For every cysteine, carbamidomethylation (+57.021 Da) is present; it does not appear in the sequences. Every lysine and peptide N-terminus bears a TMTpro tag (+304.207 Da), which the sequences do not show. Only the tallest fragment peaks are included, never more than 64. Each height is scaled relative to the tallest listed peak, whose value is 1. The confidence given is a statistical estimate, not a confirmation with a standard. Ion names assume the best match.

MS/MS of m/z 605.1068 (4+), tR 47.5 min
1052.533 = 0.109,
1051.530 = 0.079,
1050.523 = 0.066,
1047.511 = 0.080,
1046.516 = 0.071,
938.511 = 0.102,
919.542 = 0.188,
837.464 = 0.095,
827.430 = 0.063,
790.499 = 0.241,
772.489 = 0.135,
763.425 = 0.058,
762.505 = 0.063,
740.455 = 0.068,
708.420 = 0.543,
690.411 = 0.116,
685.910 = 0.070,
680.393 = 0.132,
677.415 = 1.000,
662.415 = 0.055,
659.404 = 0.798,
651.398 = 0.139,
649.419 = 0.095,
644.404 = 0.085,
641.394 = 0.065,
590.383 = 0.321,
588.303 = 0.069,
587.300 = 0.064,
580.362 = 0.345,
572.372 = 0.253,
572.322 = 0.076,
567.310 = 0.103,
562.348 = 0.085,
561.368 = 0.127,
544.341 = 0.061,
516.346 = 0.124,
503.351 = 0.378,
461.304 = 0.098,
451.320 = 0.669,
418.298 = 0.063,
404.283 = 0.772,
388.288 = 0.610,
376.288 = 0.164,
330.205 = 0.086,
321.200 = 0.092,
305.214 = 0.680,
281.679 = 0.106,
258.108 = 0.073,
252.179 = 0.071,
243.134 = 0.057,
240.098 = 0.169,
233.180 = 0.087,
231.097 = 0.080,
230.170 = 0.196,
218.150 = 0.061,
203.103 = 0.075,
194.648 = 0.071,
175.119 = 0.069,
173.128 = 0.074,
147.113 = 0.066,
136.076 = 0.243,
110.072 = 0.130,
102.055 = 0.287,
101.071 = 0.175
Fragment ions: y(1) +K 451.320, y(2) +E 580.362, y(3) +A 651.398, y(4) +G 708.420, y(5) +E 837.464, y(6) +T 938.511, y(7)²⁺ +K 685.910, b(1) +V 404.283, b(2) +V 503.351, b(3) +S 590.383, b(4) +S 677.415, b(5) +I 790.499, b(6) +E 919.542, b(8)²⁺ +QK 740.455, y(2)-H2O 562.348, y(2)-H2O²⁺ 281.679, y(4)-H2O 690.411, b(3)-H2O 572.372, b(4)-H2O 659.404, b(5)-H2O 772.489, a(1) 376.288, a(4) 649.419, a(5) 762.505, internal TE-CO 203.103, internal TE 231.097, internal EQ-H2O 240.098, internal IE 243.134, internal EQ 258.108, internal QK 561.368, internal QKT-H2O 644.404, internal QKT 662.415, imm(Q) 101.071, imm(E) 102.055, whole tag 305.214
Hits:
1. VVSSIEQKTEGAEK, 0.99
Chemical formula: C87[13C]21H184N20[15N]6O34 | Calculated mass: 2416.3995 Da | Share of listed intensity explained: 73% | Bonds covered: 13 of 13 | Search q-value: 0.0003 | Protein match: 14-3-3 protein zeta/delta (YWHAZ, P63104) | Position in protein: 61-74 | Protein's organism: Homo sapiens | Measured neutral mass: 2416.398 Da

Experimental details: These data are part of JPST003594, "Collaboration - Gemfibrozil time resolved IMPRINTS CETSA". The sample was prepared from Homo sapiens. Sample details: strain: PC3; fraction: 12. Peptides were produced with trypsin as the protease. Acquired on Q Exactive with HCD.